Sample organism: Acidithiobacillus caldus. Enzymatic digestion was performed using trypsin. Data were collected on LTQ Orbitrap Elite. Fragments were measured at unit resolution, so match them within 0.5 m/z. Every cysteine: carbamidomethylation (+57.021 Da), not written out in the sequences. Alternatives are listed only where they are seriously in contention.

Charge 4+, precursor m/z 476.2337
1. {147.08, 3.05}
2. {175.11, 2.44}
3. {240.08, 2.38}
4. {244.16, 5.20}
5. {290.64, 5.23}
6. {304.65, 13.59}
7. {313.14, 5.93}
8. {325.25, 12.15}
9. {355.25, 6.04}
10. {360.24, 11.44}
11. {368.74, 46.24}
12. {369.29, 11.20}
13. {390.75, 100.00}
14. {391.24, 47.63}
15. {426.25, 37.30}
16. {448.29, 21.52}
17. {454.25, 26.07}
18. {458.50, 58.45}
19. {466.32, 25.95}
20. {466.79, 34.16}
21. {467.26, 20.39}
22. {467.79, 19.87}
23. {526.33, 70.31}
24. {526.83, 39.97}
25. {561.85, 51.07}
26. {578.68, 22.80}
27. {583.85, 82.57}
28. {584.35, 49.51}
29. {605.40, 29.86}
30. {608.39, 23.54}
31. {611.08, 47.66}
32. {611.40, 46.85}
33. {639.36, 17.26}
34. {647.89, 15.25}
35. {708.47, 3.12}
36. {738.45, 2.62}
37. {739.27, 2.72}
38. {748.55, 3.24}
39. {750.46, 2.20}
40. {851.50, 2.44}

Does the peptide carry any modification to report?
Modifications to report: none.

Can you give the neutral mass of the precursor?
1900.906 Da. Working: subtract the proton mass 1.00728 from the m/z, then multiply by 4.

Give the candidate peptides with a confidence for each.
APRPGEQDGVDYHFVSK (very high)

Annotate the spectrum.
y1	147.08
b5 2+	240.08
b6 2+	304.65
b3	325.25
b7 2+	368.74
y6 2+	390.75
b8 2+	426.25
y7 2+	448.29
y9 2+	526.33
b11 2+	561.85
y15 3+	578.68
y10 2+	583.85
b6	608.39
y16 3+	611.08
y11 2+	647.89
a7	708.47
b8	851.50

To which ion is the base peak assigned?
The peak at m/z 390.75 is y6 2+: the last 6 residues (YHFVSK), charge 2+.

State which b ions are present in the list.
b3, b5, b6, b7, b8 and b11.